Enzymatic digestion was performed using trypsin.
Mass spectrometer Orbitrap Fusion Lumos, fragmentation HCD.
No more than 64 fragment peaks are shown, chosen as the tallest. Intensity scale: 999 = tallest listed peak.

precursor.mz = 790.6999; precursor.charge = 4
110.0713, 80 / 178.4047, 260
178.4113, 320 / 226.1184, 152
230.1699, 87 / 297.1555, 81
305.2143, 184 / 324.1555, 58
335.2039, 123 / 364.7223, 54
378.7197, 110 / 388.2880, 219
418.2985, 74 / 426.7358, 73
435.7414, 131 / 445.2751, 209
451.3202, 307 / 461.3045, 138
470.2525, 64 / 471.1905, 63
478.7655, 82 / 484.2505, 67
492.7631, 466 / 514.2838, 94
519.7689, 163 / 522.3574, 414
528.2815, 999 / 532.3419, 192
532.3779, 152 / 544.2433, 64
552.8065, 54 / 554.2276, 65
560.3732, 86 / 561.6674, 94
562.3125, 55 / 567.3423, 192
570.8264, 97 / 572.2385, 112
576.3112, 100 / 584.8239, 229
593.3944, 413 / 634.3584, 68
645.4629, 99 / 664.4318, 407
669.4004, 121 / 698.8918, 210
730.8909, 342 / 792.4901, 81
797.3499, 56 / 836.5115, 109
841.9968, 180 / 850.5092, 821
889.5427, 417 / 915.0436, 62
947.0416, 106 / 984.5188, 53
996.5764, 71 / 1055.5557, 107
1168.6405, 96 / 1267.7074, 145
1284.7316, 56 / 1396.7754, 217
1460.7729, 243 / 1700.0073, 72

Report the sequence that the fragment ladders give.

The uncharged mass of the precursor at m/z 790.6999 (4+) is 3158.770 Da.

With water plus a proton (19.018) as the starting point, the y ladder from the C-terminus reads:
y1 451.3202: +432.3024 = K(+304.21)
y2 522.3574: +71.0372 = A
y3 593.3944: +71.0370 = A
y4 664.4318: +71.0374 = A
y5 792.4901: +128.0583 = Q
y6 889.5427: +97.0526 = P
y ion 1460.7729: +571.2302 = an unresolved gap
Delta mass, final y ion to intact peptide (MH+): 1699.00 = an unresolved gap

Starting from a proton (1.007), the b series reads from the N-terminus:
b1 418.2985: +417.2912 = L/I with the terminal +304.21
b2 532.3419: +114.0434 = N
b3 669.4004: +137.0585 = H
b ion 984.5188: +315.1184 = a gap that may be E + W (this step gives no order)
b ion 1055.5557: +71.0369 = A
b ion 1168.6405: +113.0848 = L/I
b ion 1267.7074: +99.0669 = V
b ion 1700.0073: +432.2999 = K(+304.21)

From these steps alone: (tmtpro)-LNH<315.1184>ALVK(tmtpro)<571.2302>PQAAAK(tmtpro). L stands for leucine or isoleucine, which have the same mass.

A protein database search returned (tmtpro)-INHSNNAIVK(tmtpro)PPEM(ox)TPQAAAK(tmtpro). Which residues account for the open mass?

315.1184 = SNN (calculated 315.118)
571.2302 = PPEM(ox)T (calculated 571.231)
The whole peptide comes to 3158.769 Da, against 3158.770 measured.

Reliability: almost certain, 99%
Ions assigned:
b7++ 528.2815
b10++ 850.5092
b6++ 492.7631
y6+ 889.5427
y2+ 522.3574
y3+ 593.3944
y4+ 664.4318
y11++ 730.8909
y1+ 451.3202
y11+ 1460.7729
b8++ 584.8239
y11-CH4SO+ 1396.7754
y11-CH4SO++ 698.8918
y6++ 445.2751
b10+++ 567.3423
b2+ 532.3419
intact tag 305.2143
b10-NH3++ 841.9968
b7-NH3++ 519.7689
internal-PQ 226.1184
internal-VK(tmtpro) 532.3779
b9+ 1267.7074
b5++ 435.7414
b3++ 335.2039
b3+ 669.4004
internal-PPEM(ox)T 572.2385
b4++ 378.7197
b7+ 1055.5557
y12++ 947.0416
b8-NH3++ 576.3112
internal-IVK(tmtpro) 645.4629
b8+ 1168.6405
internal-PQA 297.1555
y5+ 792.4901
immonium H 110.0713
b1+ 418.2985
b5-H2O++ 426.7358
b10+ 1700.0073
y13++ 996.5764
b9++ 634.3584
b6-NH3++ 484.2505
internal-PPEM(ox) 471.1905
y12-CH4SO++ 915.0436
internal-PPE 324.1555
b6+ 984.5188